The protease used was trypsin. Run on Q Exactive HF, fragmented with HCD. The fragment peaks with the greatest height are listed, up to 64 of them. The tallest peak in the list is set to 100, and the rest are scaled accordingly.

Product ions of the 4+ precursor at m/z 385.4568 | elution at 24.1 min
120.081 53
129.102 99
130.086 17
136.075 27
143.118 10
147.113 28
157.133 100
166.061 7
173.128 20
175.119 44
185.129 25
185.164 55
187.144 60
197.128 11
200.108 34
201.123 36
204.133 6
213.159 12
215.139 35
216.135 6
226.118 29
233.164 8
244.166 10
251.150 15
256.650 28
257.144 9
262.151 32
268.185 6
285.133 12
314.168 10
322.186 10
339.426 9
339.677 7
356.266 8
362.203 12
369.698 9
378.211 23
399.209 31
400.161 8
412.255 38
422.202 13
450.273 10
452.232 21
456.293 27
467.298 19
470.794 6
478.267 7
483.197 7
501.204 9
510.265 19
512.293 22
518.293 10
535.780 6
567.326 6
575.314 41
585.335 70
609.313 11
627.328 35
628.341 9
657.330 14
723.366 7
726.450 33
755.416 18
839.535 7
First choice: ALHFDTVKDIHSR
Assignment confidence: firm
Elemental formula: C68H107N21O20
Theoretical neutral mass: 1537.8001 Da
Precursor error: -1.3 ppm
Intensity explained: 38%
Bonds covered: 10 of 12
Neutral mass: 1537.798 Da
Order not fixed by the main ion series: A1-L2, T6-V7
Peaks accounted for: 175.12 is y1, 262.15 is y2, 399.21 is y3, 200.11 is y3++, 512.29 is y4, 256.65 is y4++, 627.33 is y5, 314.17 is y5++, 755.42 is y6, 378.21 is y6++, 478.27 is y8++, 535.78 is y9++, 609.31 is y10++, 452.23 is y11+++, 339.43 is y11++++, 185.13 is b2, 322.19 is b3, 369.70 is y6-NH3++, 157.13 is a2, 400.16 is internal HFD, 120.08 is imm F, 339.68 is y11++++ isotope